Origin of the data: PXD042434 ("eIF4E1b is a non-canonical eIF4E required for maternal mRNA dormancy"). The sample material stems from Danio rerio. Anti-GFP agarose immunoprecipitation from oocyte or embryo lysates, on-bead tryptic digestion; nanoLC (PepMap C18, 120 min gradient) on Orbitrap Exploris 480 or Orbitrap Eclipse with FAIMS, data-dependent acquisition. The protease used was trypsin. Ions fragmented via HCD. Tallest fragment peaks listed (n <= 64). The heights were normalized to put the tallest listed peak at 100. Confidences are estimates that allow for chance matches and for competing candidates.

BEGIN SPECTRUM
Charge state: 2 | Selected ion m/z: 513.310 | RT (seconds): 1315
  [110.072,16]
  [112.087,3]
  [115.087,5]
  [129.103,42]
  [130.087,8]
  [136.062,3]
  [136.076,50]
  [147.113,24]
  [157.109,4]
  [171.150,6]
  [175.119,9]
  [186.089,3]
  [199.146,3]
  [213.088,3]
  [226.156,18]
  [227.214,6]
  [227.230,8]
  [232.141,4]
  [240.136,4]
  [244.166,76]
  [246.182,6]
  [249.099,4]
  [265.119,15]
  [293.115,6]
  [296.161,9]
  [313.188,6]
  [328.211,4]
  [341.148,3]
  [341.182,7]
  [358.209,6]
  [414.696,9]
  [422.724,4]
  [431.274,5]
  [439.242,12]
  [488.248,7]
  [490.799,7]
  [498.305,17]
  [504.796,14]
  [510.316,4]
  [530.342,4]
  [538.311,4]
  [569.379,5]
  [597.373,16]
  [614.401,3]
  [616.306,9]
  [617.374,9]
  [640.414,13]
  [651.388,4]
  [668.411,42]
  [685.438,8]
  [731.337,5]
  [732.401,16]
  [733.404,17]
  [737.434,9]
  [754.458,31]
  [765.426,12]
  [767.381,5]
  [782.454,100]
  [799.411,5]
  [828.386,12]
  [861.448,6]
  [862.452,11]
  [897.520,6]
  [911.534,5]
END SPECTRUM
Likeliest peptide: RLVEVANPK
ID confidence: 0.99
Lower-ranked matches: none found
Protein: NADH dehydrogenase [ubiquinone] 1 alpha subcomplex assembly factor 2 (ndufaf2, A9C3R5); Measured neutral mass: 1024.605 Da; Order taken from the database: R1-E4
Fragment ions:
ion	m/z
immonium R-NH3	112.09
y1-H2O	129.10
y1-NH3	130.09
y1	147.11
internal AN	186.09
y2-H2O	226.16
y2	244.17
y3-NH3	341.18
y3	358.21
b4	498.31
p-NH3++	504.80
a5	569.38
b5	597.37
a6	640.41
b6-NH3	651.39
b6	668.41
a7	754.46
b7-NH3	765.43
b7	782.45